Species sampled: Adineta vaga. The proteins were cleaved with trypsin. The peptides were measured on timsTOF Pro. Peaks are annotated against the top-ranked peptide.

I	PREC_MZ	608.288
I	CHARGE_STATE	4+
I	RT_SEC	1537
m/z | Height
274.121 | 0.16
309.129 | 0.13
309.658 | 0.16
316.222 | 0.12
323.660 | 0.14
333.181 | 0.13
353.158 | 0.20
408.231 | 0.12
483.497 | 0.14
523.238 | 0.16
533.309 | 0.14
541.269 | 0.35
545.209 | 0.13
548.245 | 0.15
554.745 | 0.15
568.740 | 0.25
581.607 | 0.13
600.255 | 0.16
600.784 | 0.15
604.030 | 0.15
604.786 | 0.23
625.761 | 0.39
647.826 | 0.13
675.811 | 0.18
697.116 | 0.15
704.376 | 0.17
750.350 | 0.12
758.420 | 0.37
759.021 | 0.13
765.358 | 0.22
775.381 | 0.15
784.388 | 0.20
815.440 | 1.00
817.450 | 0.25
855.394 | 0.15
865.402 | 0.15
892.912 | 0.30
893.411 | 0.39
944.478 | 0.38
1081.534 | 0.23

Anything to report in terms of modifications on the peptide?
Yes, report carbamidomethylation on C9 and carbamidomethylation on C10.

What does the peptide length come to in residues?
It contains 23 residues.

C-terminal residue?
Arginine, R.

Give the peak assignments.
[(274.121, "b6++"), (323.660, "b7++"), (353.158, "b4"), (533.309, "y5"), (541.269, "y10++"), (568.740, "b11++"), (604.030, "precursor-NH3++++"), (625.761, "b12++"), (647.826, "y12++"), (704.376, "y13++"), (758.420, "y7"), (775.381, "y14-H2O++"), (784.388, "y14++"), (815.440, "y8"), (855.394, "y15-H2O++"), (892.912, "y16++"), (893.411, "y16++ 13C"), (944.478, "y9"), (1081.534, "y10")]

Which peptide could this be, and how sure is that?
HGTGHGVGC[+57.0215]C[+57.0215]LNVHEGPQSIGTR (confidence 0.99)

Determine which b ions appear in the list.
b4, b6, b7, b11 and b12.